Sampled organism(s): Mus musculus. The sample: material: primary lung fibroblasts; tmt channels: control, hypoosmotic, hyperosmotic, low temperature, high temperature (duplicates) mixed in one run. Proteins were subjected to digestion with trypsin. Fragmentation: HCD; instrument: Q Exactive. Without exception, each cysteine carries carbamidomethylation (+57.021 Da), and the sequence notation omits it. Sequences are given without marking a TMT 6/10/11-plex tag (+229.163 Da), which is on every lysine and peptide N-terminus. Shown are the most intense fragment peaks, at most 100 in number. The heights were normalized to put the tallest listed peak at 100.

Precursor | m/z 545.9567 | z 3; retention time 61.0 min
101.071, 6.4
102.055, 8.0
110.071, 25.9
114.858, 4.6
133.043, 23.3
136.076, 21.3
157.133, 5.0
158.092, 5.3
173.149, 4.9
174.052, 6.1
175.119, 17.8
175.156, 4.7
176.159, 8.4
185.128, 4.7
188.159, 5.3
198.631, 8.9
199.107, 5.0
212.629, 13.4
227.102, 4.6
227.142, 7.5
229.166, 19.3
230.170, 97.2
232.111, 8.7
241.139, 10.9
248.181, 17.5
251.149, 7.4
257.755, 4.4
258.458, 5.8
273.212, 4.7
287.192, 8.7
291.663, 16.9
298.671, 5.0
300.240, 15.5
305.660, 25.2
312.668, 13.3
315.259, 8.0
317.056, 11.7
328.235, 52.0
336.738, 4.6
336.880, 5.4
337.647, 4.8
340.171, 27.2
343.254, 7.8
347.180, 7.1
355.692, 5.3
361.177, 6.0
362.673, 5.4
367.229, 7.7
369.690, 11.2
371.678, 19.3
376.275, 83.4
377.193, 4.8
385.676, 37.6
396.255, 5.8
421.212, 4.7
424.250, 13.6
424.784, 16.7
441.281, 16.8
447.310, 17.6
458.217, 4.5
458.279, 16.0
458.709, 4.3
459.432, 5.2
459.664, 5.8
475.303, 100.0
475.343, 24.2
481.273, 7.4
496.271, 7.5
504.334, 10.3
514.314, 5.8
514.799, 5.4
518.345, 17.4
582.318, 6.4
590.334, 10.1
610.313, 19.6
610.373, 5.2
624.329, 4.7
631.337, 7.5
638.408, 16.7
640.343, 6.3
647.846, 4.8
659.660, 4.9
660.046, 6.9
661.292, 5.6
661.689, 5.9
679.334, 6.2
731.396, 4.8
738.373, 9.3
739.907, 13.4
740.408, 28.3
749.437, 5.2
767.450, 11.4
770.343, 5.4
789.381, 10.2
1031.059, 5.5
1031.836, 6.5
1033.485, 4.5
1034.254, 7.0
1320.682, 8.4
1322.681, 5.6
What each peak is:
| m/z | ion |
|---|---|
| 376.275 | y1 +K |
| 475.343 | y2 +V |
| 638.408 | y3 +Y |
| 767.450 | y4 +E |
| 287.192 | b1 +G |
| 424.250 | b2 +H |
| 212.629 | b2(2+) |
| 481.273 | b3 +G |
| 241.139 | b3(2+) |
| 610.313 | b4 +E |
| 305.660 | b4(2+) |
| 770.343 | b5 +C |
| 385.676 | b5(2+) |
| 749.437 | y4-H2O |
| 396.255 | a2 |
| 582.318 | a4 |
| 102.055 | E immonium |
| 110.071 | H immonium |
| 133.043 | C(cam) immonium |
| 136.076 | Y immonium |
| 230.170 | tag ion |
Call: GHGECVEYVK, near certain
Calculated mass: 1634.8492 Da | Error: -0.6 ppm | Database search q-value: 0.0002 | From protein: Histone deacetylase 3 (Hdac3, O88895) | Residues: 275-284 | Species: Mus musculus | Observed mass: 1634.848 Da